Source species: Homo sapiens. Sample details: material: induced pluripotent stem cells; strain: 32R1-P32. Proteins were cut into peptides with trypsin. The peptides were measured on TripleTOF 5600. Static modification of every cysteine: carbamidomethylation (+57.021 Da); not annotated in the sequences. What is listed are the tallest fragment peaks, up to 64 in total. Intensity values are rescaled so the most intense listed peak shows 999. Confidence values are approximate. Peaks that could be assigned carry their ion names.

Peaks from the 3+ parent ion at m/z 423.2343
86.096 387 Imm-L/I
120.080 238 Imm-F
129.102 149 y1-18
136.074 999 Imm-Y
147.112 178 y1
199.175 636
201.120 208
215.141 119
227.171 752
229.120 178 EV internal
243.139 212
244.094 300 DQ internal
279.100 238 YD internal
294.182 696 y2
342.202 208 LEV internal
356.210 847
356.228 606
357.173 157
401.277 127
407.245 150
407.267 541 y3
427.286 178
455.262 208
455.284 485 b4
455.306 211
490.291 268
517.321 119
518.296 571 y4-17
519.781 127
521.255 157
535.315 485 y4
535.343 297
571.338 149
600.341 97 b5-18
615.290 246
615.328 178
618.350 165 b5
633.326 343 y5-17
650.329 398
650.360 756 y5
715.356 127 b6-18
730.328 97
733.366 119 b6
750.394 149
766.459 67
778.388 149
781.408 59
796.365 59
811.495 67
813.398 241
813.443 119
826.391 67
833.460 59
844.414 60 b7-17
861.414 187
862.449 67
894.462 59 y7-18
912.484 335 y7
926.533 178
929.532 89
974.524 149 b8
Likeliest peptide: LLEVYDQLFK
Confidence: high
Modifications: none; Chemical formula: C61H94N12O17; Theoretical neutral mass: 1266.6860 Da; Explained intensity: 50%; Cleavages seen: 7 of 9; Species: Homo sapiens; Precursor neutral mass: 1266.681 Da; Order not shown by the fragments: L1-E3